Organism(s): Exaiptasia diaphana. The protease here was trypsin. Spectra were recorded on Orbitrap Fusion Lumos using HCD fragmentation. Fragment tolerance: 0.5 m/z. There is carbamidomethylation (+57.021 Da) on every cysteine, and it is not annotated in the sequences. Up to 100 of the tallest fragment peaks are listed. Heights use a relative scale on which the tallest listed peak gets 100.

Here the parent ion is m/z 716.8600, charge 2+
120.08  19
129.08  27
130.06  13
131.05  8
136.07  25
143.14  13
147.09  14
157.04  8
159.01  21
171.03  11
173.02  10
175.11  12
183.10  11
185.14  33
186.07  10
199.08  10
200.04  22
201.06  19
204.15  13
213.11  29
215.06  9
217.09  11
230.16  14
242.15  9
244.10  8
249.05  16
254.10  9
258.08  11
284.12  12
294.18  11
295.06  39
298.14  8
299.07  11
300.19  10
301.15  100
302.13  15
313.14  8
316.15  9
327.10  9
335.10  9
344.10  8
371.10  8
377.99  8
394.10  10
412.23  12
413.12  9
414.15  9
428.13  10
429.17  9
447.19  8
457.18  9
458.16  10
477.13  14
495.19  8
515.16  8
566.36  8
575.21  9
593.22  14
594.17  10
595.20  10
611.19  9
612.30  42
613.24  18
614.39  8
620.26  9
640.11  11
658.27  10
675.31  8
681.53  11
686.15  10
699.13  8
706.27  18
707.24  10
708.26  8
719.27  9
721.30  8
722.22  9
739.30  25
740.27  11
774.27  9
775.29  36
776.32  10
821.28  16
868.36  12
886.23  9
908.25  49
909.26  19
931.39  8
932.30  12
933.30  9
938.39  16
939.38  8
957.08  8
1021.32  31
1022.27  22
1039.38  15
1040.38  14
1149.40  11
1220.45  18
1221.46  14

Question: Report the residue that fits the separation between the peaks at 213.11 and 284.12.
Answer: They sit 71.01 apart, and that matches alanine (A) (residue mass 71.04).

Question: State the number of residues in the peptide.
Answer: It contains 12 residues.

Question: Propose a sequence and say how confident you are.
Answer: LVAQLSDLEECR
Estimated probability: 99%

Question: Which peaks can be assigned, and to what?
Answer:
y1-H2O	157.04
y1	175.11
a2	185.14
b2	213.11
b3	284.12
y2	335.10
b4-H2O	394.10
b4	412.23
y9++ or y4-H2O	575.21
y4	593.22
b6	612.30
b6 iso1	613.24
y5	706.27
y5 iso1	707.24
y6	821.28
y7	908.25
y7 iso1	909.26
y8	1021.32
y8 iso1	1022.27
y9	1149.40
y10	1220.45
y10 iso1	1221.46

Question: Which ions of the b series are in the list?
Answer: b2, b3, b4 and b6.